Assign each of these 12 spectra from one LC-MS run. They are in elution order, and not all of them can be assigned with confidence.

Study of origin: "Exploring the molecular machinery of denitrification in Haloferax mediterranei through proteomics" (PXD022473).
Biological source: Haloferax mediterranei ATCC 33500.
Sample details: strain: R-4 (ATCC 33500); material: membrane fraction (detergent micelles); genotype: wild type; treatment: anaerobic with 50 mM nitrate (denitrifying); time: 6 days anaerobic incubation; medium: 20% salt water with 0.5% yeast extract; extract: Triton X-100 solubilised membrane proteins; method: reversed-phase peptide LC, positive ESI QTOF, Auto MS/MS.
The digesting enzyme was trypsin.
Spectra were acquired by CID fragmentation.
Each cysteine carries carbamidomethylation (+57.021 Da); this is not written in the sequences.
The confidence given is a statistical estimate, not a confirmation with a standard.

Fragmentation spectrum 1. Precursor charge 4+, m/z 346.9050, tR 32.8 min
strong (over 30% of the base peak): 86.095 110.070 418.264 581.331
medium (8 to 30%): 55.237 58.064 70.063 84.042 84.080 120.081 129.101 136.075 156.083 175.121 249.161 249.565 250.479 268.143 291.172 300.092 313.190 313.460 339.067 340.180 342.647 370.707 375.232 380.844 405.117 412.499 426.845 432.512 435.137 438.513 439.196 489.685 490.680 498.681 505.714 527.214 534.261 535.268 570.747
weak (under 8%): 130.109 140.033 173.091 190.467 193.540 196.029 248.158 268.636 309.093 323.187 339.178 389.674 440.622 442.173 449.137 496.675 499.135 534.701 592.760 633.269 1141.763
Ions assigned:
m/z 175.121: y1 +R
m/z 375.232: y3 +TV
m/z 313.190: y5^2 +HL
m/z 370.707: y6^2 +D
m/z 592.760: y9^2 +NYE(+37.96)
m/z 449.137: b7^2
m/z 527.214: y8-NH3^2
m/z 440.622: b7-NH3^2
m/z 496.675: b8-H2O^2
m/z 173.091: a2
m/z 342.647: parent-NH3^4
m/z 86.095: immonium L/I
m/z 110.070: immonium H
m/z 136.075: immonium Y
Potential peptides:
1) AENYEDHLTVR + a potassium ion in place of a proton (+37.956 Da) (site open) | 0.90

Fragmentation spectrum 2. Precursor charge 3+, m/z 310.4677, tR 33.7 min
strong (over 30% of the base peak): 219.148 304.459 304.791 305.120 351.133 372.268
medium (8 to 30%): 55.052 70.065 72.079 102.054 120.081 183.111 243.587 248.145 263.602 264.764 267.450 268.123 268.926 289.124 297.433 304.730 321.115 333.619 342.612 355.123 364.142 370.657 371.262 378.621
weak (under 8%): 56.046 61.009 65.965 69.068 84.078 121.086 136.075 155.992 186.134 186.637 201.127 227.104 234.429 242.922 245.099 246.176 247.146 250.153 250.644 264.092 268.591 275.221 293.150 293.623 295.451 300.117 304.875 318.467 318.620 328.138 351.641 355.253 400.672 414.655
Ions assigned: nothing assigned
Potential peptides: no peptide assigned

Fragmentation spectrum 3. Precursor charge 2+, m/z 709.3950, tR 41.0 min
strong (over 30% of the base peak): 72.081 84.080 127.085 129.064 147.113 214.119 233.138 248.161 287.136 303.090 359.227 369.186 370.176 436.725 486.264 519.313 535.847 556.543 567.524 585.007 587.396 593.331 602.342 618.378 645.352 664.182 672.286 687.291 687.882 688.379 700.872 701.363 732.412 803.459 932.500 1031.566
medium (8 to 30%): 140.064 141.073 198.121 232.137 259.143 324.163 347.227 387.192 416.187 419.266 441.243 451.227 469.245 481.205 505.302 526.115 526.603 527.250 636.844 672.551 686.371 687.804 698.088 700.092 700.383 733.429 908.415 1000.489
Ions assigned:
m/z 147.113: y1 +K
m/z 248.161: y2 +T
m/z 347.227: y3 +V
m/z 519.313: y5 +TA
m/z 618.378: y6 +V
m/z 732.412: y7 +N
m/z 803.459: y8 +A
m/z 932.500: y9 +E
m/z 1031.566: y10 +V
m/z 645.352: y12^2 +SK(+43.01)
m/z 129.064: b2 +GA
m/z 387.192: b4 +SK(+43.01)
m/z 486.264: b5 +V
m/z 1000.489: b10
m/z 593.331: y11-NH3^2
m/z 636.844: y12-NH3^2
m/z 369.186: b4-H2O
m/z 370.176: b4-NH3
m/z 469.245: b5-NH3
m/z 700.383: parent-H2O^2
m/z 700.872: parent-NH3^2
m/z 214.119: int NV
m/z 72.081: immonium V
m/z 84.080: immonium K-NH3
Potential peptides:
1) GASK(+43.01)VEANVTAVTK | 0.90
Formula: C59H104N18O22
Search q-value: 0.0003
Protein match: Small ribosomal subunit protein eS1 (rps3AR, I3R3R3)
Taxon: Haloferax mediterranei

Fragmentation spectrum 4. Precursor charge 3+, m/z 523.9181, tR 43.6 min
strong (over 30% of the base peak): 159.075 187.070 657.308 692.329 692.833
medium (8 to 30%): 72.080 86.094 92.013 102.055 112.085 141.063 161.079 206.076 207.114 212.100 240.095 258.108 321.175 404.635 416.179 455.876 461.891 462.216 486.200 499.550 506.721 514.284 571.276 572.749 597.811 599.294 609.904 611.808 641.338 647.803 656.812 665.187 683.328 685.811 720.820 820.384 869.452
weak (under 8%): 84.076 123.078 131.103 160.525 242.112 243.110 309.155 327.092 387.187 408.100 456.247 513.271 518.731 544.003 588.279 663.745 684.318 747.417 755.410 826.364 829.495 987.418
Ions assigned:
m/z 641.338: y5
m/z 321.175: y5^2
m/z 869.452: y7 +DL
m/z 513.271: y9^2 +GV
m/z 599.294: y11^2 +GD
m/z 656.812: y12^2 +N(+0.98)
m/z 692.329: y13^2 +A
m/z 461.891: y13^3
m/z 187.070: b2 +DA
m/z 258.108: b3 +A
m/z 647.803: y12-H2O^2
m/z 683.328: y13-H2O^2
m/z 240.095: b3-H2O
m/z 159.075: a2
m/z 72.080: immonium V
m/z 86.094: immonium L/I
m/z 657.308: y12^2 iso1
m/z 692.833: y13^2 iso1
Potential peptides:
1) DAAN(+0.98)GDGVDLTLDHR | 0.50

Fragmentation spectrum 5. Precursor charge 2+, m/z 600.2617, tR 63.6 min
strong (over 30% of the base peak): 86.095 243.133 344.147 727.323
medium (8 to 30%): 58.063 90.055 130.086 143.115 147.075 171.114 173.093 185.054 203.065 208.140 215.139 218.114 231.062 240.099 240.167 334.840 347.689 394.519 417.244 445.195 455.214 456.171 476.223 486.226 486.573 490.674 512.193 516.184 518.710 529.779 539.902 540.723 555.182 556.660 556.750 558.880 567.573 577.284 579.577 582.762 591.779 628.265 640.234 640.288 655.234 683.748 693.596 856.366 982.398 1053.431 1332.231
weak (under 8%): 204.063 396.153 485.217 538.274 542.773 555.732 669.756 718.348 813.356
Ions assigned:
m/z 90.055: y1 +A
m/z 147.075: y2 +G
m/z 218.114: y3 +A
m/z 456.171: y5 +SE(+21.98)
m/z 640.288: y7 +AL
m/z 727.323: y8 +S
m/z 856.366: y9 +E
m/z 231.062: b2 +DD
m/z 344.147: b3 +L
m/z 982.398: b9
m/z 1053.431: b10 +A
m/z 813.356: b8-H2O
m/z 203.065: a2
m/z 215.139: int LE-CO
m/z 243.133: int LE
m/z 445.195: int DLES
m/z 86.095: immonium L/I
Potential peptides:
1) DDLESALSEAGA with a sodium ion in place of a proton (+21.982 Da); the site is not settled | 0.90
Protein match: Thioredoxin (trxA_1, I3R1M9)
Taxon: Haloferax mediterranei

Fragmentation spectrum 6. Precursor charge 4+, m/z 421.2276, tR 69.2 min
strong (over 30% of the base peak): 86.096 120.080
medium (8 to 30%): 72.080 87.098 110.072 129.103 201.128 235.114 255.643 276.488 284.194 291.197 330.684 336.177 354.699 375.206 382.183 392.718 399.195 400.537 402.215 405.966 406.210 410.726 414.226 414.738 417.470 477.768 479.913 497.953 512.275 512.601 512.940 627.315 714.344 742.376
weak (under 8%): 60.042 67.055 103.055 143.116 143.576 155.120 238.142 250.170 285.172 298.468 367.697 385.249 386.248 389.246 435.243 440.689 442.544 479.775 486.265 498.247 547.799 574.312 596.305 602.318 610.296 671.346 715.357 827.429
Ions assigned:
m/z 399.195: y3 +DHK
m/z 627.315: y5 +GK(+43.01)
m/z 714.344: y6 +S
m/z 827.429: y7 +L
m/z 414.226: y7^2
m/z 276.488: y7^3
m/z 512.275: y14^3
m/z 382.183: b3 +FPH
m/z 742.376: b7
m/z 512.601: b14^3
m/z 129.103: y1-H2O
m/z 610.296: y5-NH3
m/z 547.799: b11-H2O^2
m/z 284.194: int GIL
m/z 72.080: immonium V
m/z 86.096: immonium L/I
m/z 110.072: immonium H
m/z 120.080: immonium F
m/z 87.098: immonium L/I iso1
m/z 512.940: b14^3 iso1
Potential peptides:
1) FPHVGFGILSGK(+43.01)DHK | 0.75
2) (+43.01)-FPHVGFGILSGKDHK | 0.05
Same sequence; the site is what is uncertain.

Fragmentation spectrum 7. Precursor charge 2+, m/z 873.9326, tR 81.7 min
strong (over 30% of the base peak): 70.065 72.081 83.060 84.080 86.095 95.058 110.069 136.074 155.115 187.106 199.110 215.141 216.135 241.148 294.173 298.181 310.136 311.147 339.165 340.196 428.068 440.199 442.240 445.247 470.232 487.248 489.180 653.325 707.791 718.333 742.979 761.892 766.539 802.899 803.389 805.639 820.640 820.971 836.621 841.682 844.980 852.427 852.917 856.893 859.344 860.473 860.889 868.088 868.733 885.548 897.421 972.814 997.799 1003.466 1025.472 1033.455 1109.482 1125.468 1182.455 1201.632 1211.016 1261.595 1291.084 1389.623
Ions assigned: nothing assigned
Potential peptides: none found

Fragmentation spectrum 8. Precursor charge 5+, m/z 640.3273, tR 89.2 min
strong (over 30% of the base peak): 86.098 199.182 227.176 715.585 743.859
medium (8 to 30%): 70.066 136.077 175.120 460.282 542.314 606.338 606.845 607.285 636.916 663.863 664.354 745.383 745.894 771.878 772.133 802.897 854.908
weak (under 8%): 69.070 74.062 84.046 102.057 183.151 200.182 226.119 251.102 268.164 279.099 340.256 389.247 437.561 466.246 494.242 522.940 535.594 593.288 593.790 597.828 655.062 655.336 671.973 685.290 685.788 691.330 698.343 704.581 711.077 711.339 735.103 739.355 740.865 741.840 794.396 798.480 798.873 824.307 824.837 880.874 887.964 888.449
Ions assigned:
m/z 175.120: y1 +R
m/z 389.247: y3 +TL
m/z 460.282: y4 +A
m/z 798.480: y7 +PQI
m/z 542.314: y9^2 +ER
m/z 606.338: y10^2 +Q
m/z 663.863: y11^2 +D
m/z 745.383: y12^2 +Y
m/z 802.897: y13^2 +D
m/z 535.594: y13^3
m/z 887.964: y15^2 +GL
m/z 227.176: b2 +IL
m/z 340.256: b3 +L
m/z 607.285: b10^2
m/z 740.865: b13^2 +PLG
m/z 854.908: b15^2 +LD
m/z 597.828: y10-NH3^2
m/z 655.336: y11-NH3^2
m/z 794.396: y13-NH3^2
m/z 199.182: a2
m/z 636.916: parent-NH3^5
m/z 226.119: int PQ
m/z 251.102: int DY-CO
m/z 268.164: int PLG
m/z 279.099: int DY
m/z 70.066: immonium P
m/z 86.098: immonium L/I
m/z 136.077: immonium Y
m/z 606.845: y10^2 iso1
Potential peptides:
1) ILLPETWQGHPLGLDYDQERPQIATLR plus a calcium ion in place of two protons (+37.947 Da), site not determined | 0.90
Protein match: NADH dehydrogenase, subunit CD (Ubiquinone) (nuoCD, I3R386)
Taxon: Haloferax mediterranei

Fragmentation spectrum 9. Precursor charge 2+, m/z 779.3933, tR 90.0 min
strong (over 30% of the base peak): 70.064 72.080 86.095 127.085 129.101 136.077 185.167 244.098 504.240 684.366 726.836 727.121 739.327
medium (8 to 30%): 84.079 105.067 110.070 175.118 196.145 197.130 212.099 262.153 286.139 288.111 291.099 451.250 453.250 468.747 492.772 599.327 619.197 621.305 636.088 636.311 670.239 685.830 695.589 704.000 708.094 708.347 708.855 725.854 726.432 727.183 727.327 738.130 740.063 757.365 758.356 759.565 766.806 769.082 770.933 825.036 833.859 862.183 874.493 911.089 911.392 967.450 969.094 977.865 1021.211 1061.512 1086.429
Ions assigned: nothing assigned
Potential peptides: none found

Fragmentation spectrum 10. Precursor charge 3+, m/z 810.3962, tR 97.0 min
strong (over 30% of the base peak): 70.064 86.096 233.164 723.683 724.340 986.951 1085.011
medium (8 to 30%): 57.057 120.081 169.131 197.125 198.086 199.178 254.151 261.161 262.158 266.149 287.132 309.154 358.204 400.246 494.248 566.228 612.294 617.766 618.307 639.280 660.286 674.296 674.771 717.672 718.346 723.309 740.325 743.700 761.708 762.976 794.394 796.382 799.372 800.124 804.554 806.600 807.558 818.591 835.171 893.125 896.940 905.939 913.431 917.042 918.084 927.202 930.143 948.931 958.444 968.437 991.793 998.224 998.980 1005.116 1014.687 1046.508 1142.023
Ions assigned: nothing assigned
Potential peptides: unassigned

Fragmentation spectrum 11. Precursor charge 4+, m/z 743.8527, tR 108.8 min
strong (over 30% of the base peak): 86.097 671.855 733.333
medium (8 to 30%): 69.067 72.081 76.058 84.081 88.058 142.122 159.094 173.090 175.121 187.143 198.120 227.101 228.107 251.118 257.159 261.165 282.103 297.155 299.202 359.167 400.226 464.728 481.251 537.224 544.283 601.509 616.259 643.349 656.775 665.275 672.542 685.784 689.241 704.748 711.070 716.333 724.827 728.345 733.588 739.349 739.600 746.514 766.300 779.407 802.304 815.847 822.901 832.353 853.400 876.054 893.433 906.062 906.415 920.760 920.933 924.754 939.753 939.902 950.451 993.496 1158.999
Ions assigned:
m/z 175.121: y1 +R
m/z 643.349: y5
m/z 400.226: y6^2 +R
m/z 671.855: y11^2
m/z 481.251: y12^3 +V
m/z 853.400: y23^3
m/z 187.143: a2
m/z 739.349: parent-H2O^4
m/z 739.600: parent-NH3^4
m/z 72.081: immonium V
m/z 86.097: immonium L/I
Potential peptides:
1) ITAEGTSFLDNAASDVLSDLDRPELER plus a potassium ion in place of a proton (+37.956 Da), site not determined | 0.40

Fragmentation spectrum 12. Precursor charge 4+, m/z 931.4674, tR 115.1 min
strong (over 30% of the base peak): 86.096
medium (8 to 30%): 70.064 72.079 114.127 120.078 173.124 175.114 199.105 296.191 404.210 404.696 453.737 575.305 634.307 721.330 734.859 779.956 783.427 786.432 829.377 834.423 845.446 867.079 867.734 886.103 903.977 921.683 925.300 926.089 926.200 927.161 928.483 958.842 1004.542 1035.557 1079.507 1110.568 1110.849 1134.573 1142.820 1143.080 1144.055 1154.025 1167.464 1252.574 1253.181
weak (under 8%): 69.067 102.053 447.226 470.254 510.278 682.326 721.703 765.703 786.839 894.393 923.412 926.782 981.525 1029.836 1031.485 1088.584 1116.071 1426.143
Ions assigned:
m/z 634.307: y6
m/z 721.330: y7 +S
m/z 834.423: y8 +L
m/z 1079.507: b19^2
m/z 1029.836: b28^3
m/z 70.064: immonium P
m/z 86.096: immonium L/I
m/z 120.078: immonium F
Potential peptides:
1) ISIPSFQTSHHLAYEAMDEFPTIASILSAEGETK isolated at M+2 | 0.60